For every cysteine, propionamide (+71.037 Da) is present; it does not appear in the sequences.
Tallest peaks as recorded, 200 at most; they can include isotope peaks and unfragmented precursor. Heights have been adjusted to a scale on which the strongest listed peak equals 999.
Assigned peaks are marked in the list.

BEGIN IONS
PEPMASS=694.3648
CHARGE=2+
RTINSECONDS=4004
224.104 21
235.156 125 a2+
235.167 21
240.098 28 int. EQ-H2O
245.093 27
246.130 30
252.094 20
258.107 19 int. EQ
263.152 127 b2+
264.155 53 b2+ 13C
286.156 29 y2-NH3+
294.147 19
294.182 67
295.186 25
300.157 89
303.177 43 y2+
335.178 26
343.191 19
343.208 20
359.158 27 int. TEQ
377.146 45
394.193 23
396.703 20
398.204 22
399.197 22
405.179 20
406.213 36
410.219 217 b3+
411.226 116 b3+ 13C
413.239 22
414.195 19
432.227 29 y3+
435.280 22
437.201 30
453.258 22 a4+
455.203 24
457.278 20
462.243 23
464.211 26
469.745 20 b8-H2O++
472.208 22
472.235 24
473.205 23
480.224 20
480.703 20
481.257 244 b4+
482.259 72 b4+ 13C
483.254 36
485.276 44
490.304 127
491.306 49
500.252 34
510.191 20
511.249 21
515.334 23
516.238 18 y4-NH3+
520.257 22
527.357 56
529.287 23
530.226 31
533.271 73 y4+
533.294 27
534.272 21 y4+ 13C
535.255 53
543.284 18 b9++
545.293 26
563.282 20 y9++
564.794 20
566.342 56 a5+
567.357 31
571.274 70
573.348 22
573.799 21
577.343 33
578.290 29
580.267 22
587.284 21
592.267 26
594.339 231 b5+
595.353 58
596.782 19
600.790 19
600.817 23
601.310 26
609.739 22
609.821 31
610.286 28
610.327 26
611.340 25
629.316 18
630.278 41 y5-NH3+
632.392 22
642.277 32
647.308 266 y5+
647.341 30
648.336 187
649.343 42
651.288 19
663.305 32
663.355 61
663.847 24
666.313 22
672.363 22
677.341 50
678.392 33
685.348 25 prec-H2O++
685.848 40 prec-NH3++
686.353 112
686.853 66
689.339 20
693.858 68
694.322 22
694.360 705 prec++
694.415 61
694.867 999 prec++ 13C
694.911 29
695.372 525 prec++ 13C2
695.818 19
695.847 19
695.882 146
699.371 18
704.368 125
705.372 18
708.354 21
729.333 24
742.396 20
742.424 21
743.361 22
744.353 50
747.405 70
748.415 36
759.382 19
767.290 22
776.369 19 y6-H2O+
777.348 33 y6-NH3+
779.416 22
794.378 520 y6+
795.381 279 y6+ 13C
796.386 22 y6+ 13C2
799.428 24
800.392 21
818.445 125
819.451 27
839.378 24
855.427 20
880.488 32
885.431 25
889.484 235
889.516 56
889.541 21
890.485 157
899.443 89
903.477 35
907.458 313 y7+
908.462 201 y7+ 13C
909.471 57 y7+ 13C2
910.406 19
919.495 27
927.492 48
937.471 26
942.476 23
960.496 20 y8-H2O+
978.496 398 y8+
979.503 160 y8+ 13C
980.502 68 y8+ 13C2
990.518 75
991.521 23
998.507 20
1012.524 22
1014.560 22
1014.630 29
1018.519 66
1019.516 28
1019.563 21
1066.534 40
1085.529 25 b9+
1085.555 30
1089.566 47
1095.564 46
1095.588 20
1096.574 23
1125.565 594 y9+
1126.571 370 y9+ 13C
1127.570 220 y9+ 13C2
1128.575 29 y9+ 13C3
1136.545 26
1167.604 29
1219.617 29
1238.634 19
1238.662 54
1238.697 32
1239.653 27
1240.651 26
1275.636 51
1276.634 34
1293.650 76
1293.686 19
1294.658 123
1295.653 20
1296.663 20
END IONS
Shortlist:
- (+26.02)-HVFAIFNTEQR [85%]
Modifications: an acetaldehyde adduct on the N-terminus
Precursor error: +7.6 ppm
Cleavages seen: 8 of 10
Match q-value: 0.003
Organism: Homo sapiens
Precursor neutral mass: 1386.715 Da
Order taken from the database: H1-V2, Q10-R11

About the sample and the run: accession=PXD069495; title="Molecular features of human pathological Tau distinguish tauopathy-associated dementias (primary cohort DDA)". The material is from Homo sapiens. Recorded for this sample: material: cerebral cortex; clinical group: chronic traumatic encephalopathy; extract: sarkosyl-insoluble fraction. The sample was digested using trypsin. Tandem mass spectra were obtained on timsTOF Pro.